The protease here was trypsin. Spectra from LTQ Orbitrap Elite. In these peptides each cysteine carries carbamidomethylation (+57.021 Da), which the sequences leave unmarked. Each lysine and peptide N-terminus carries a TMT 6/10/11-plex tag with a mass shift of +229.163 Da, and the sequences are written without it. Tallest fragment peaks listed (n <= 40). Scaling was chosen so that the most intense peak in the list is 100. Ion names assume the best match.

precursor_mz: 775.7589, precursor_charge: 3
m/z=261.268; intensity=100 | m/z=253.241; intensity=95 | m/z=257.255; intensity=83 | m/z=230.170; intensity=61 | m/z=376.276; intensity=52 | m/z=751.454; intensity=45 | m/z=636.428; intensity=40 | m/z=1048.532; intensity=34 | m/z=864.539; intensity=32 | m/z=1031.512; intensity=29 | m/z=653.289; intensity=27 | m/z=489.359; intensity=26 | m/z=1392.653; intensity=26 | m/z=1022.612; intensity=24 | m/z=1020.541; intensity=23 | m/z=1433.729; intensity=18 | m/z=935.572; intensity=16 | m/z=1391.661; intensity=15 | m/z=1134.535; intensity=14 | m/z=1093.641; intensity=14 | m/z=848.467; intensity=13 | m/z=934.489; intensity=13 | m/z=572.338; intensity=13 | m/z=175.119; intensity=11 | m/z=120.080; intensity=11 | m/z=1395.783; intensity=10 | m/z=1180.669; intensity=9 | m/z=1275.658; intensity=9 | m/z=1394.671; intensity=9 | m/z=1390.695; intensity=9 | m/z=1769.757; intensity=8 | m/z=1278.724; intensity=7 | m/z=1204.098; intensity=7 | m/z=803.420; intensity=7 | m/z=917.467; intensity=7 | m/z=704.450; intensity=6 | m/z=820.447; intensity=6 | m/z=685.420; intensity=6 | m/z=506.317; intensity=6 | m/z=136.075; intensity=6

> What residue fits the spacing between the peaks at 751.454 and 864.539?
The gap equals 113.085 and corresponds to leucine or isoleucine (L/I), which has a residue mass of 113.084.

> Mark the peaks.
376.276 = y1, 489.359 = y2, 636.428 = y3, 751.454 = y4, 864.539 = y5, 935.572 = y6, 1022.612 = y7, 1093.641 = y8, 1180.669 = y9, 820.447 = b5, 934.489 = b6, 1048.532 = b7, 1390.695 = b11, 803.420 = b5-NH3, 917.467 = b6-NH3, 1031.512 = b7-NH3, 1020.541 = a7, 120.080 = imm(F), 230.170 = intact tag

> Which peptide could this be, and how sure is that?
GRFETNNPSASALDFIK
Chance of being right: 99%

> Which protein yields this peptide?
Heterogeneous nuclear ribonucleoprotein U-like protein 1 (MGAL_10B019749, A0A8B6CXJ9), residues 771 to 787.

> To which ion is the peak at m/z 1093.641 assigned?
m/z 1093.641, ion y8, the last 8 residues (ASALDFIK), charge 1+.

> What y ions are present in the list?
y1, y2, y3, y4, y5, y6, y7, y8 and y9.